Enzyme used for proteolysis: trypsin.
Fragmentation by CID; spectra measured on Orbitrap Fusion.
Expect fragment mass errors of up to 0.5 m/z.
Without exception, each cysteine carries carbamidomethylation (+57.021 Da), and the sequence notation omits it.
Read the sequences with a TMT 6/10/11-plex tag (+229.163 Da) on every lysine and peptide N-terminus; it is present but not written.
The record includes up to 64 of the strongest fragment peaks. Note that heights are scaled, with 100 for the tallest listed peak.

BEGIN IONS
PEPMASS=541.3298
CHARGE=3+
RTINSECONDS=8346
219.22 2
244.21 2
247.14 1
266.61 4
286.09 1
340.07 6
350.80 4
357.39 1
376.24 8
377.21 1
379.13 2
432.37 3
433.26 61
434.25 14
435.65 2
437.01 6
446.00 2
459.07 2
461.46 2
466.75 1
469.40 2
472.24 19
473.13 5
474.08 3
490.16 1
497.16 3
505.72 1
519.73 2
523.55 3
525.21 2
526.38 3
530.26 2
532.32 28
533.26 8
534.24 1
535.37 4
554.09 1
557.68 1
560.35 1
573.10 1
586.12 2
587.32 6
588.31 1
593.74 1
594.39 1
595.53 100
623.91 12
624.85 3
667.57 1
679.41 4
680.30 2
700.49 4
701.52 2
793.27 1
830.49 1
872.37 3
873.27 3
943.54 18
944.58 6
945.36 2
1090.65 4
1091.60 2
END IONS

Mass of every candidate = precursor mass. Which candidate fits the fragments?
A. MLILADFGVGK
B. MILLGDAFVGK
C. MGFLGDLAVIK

B fits best. The b and y ions that match come to 9 for A, 13 for B and 4 for C.

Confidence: 0.99
Peak identities: b9(2+) = 595.53; y2 = 433.26; y3 = 532.32; b7(2+) = 472.24; b7 = 943.54; y2 M+1 = 434.25; b10(2+) = 623.91; y3 M+1 = 533.26; y1 = 376.24; b3 = 587.32; b7 M+1 = 944.58; b8 = 1090.65; precursor-H2O(3+) = 535.37; y4 = 679.41; b4 = 700.49; y3(2+) = 266.61; b6 = 872.37; b8 M+1 = 1091.60; y4 M+1 = 680.30; b4 M+1 = 701.52; b3 M+1 = 588.31; y1 M+1 = 377.21